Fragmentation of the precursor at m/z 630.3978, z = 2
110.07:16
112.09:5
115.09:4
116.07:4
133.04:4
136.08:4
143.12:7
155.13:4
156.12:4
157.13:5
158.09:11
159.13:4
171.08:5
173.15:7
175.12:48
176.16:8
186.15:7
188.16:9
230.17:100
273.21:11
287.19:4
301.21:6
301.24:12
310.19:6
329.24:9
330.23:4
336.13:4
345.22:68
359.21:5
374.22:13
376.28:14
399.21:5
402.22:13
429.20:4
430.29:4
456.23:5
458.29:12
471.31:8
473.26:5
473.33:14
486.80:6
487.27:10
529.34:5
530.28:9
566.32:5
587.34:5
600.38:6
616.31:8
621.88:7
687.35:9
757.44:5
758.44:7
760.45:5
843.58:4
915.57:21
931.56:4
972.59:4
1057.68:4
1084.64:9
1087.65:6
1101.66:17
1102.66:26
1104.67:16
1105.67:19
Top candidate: [TMT6plex]-VK[TMT6plex]GGDGIR
Estimated confidence: moderate
Observed mass: 1258.781 Da
Fragment matches: 112.09 (imm. R-NH3), 158.09 (y1-NH3), 175.12 (y1), 230.17 (tag ion), 301.24 (a1), 329.24 (b1), 345.22 (y3), 458.29 (b5 2+), 486.80 (b6 2+), 587.34 (int K[TMT6plex]GGD), 621.88 (precursor-NH3 2+), 915.57 (b5), 931.56 (y7), 972.59 (b6)

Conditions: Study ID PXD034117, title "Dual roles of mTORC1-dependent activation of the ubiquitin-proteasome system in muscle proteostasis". Biological source: Mus musculus. The sample: material: skeletal muscle. The digestion used trypsin. Instrument of acquisition: Q Exactive HF.